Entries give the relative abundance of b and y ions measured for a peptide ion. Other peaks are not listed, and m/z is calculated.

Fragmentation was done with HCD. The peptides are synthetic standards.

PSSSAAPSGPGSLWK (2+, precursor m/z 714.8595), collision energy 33
(147.11 : 503) = y1, (185.09 : 471) = b2, (272.12 : 194) = b3, (333.19 : 218) = y2, (359.16 : 110) = b4, (430.19 : 154) = b5, (464.75 : 117) = y9^2+, (501.23 : 186) = b6,
(533.31 : 67) = y4, (598.28 : 76) = b7, (685.32 : 79) = b8, (687.38 : 171) = y6, (744.40 : 267) = y7, (831.44 : 109) = y8, (928.49 : 999) = y9, (999.53 : 301) = y10,
(1070.56 : 87) = y11, (1157.59 : 108) = y12, (1244.63 : 148) = y13, (1331.66 : 106) = y14

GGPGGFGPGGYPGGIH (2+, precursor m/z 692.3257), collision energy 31
(115.05 : 5) = b2, (156.08 : 570) = y1, (212.10 : 192) = b3, (269.12 : 151) = b4, (269.16 : 48) = y2, (326.15 : 316) = b5, (326.18 : 50) = y3, (383.20 : 44) = y4,
(427.71 : 115) = y9^2+, (456.22 : 82) = y10^2+, (473.21 : 304) = b6, (480.26 : 999) = y5, (529.76 : 21) = y11^2+, (530.24 : 107) = b7, (558.27 : 24) = y12^2+, (586.78 : 9) = y13^2+,
(627.29 : 18) = b8, (635.30 : 519) = y14^2+, (643.32 : 81) = y6, (663.81 : 45) = y15^2+, (684.31 : 17) = b9, (700.34 : 104) = y7, (741.33 : 14) = b10, (757.36 : 108) = y8,
(854.42 : 438) = y9, (904.39 : 43) = b11, (911.44 : 551) = y10, (1001.45 : 12) = b12, (1058.51 : 120) = y11, (1115.53 : 100) = y12, (1172.55 : 64) = y13, (1228.57 : 22) = b15,
(1269.60 : 3) = y14

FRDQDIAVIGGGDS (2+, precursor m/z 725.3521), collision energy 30
(106.05 : 70) = y1, (221.08 : 181) = y2, (278.10 : 52) = y3, (335.12 : 114) = y4, (392.14 : 419) = y5, (419.20 : 25) = b3, (423.71 : 80) = b7^2+, (473.24 : 88) = b8^2+,
(505.23 : 383) = y6, (604.29 : 65) = y7, (662.29 : 242) = b5, (675.33 : 26) = y8, (775.37 : 184) = b6, (846.41 : 480) = b7, (945.48 : 999) = b8, (1058.56 : 617) = b9,
(1115.58 : 192) = b10, (1172.61 : 67) = b11, (1229.63 : 81) = b12

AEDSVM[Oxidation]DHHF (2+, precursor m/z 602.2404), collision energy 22
(166.09 : 80) = y1, (201.09 : 458) = b2, (303.15 : 107) = y2, (316.11 : 265) = b3, (403.15 : 137) = b4, (440.20 : 142) = y3, (444.69 : 262) = y7^2+, (502.20 : 999) = y8^2+,
(519.70 : 312) = b9^2+, (555.23 : 176) = y4, (566.72 : 330) = y9^2+, (649.25 : 91) = b6, (702.27 : 452) = y5, (801.33 : 193) = y6, (888.37 : 327) = y7, (1003.39 : 844) = y8,
(1038.39 : 66) = b9

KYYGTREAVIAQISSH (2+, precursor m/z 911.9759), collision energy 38
(156.08 : 999) = y1, (243.11 : 314) = y2, (292.17 : 19) = b2, (330.14 : 215) = y3, (443.22 : 62) = y4, (455.23 : 12) = b3, (485.24 : 39) = b8^2+, (534.78 : 79) = b9^2+,
(591.32 : 49) = b10^2+, (626.84 : 40) = b11^2+, (642.32 : 32) = y6, (690.87 : 28) = b12^2+, (769.40 : 29) = b6, (898.44 : 23) = b7, (969.48 : 40) = b8, (1068.55 : 111) = b9,
(1181.63 : 64) = b10, (1252.67 : 125) = b11, (1368.72 : 10) = y13, (1380.73 : 109) = b12, (1493.81 : 12) = b13, (1580.84 : 13) = b14

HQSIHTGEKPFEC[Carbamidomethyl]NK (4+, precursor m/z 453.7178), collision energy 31
(131.08 : 66) = y2^2+, (147.11 : 368) = y1, (261.16 : 155) = y2, (266.12 : 537) = b2, (302.15 : 694) = b5^2+, (352.68 : 271) = b6^2+, (353.16 : 352) = b3, (372.52 : 140) = b10^3+,
(381.19 : 89) = b7^2+, (397.68 : 669) = y6^2+, (421.19 : 387) = y3, (421.55 : 157) = b11^3+, (445.71 : 376) = b8^2+, (449.54 : 254) = y11^3+, (461.73 : 205) = y7^2+, (464.56 : 61) = b12^3+,
(466.24 : 786) = b4, (509.76 : 215) = b9^2+, (517.91 : 92) = b13^3+, (550.23 : 682) = y4, (554.76 : 402) = y9^2+, (555.92 : 167) = b14^3+, (558.28 : 51) = b10^2+, (603.30 : 176) = b5,
(605.28 : 836) = y10^2+, (631.82 : 203) = b11^2+, (673.81 : 52) = y11^2+, (696.34 : 101) = b12^2+, (697.30 : 546) = y5, (704.35 : 59) = b6, (776.35 : 81) = b13^2+, (794.35 : 999) = y6,
(890.41 : 143) = b8, (922.45 : 63) = y7, (1051.49 : 49) = y8

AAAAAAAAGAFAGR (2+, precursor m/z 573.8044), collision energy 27
(143.08 : 162) = b2, (175.12 : 25) = y1, (214.12 : 529) = b3, (232.14 : 76) = y2, (285.16 : 651) = b4, (303.18 : 72) = y3, (356.19 : 704) = b5, (360.69 : 5) = y8^2+,
(396.21 : 12) = y9^2+, (427.23 : 637) = b6, (431.73 : 20) = y10^2+, (450.25 : 169) = y4, (467.25 : 31) = y11^2+, (498.27 : 457) = b7, (502.77 : 25) = y12^2+, (521.28 : 156) = y5,
(569.30 : 175) = b8, (578.30 : 999) = y6, (626.33 : 61) = b9, (649.34 : 874) = y7, (697.36 : 46) = b10, (720.38 : 941) = y8, (791.42 : 910) = y9, (844.43 : 16) = b11,
(862.45 : 586) = y10, (915.47 : 11) = b12, (933.49 : 177) = y11, (1004.53 : 65) = y12

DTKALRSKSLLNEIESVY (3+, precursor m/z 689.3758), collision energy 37
(182.08 : 999) = y1, (217.08 : 201) = b2, (281.15 : 110) = y2, (345.18 : 21) = b3, (416.21 : 79) = b4, (450.77 : 14) = b8^2+, (494.28 : 10) = b9^2+, (529.30 : 42) = b5,
(550.82 : 37) = b10^2+, (607.37 : 95) = b11^2+, (664.39 : 111) = b12^2+, (685.40 : 73) = b6, (728.91 : 462) = b13^2+, (772.43 : 71) = b7, (785.45 : 149) = b14^2+, (849.97 : 60) = b15^2+,
(893.49 : 58) = b16^2+, (900.53 : 38) = b8, (987.56 : 21) = b9, (1100.64 : 36) = b10, (1213.73 : 48) = b11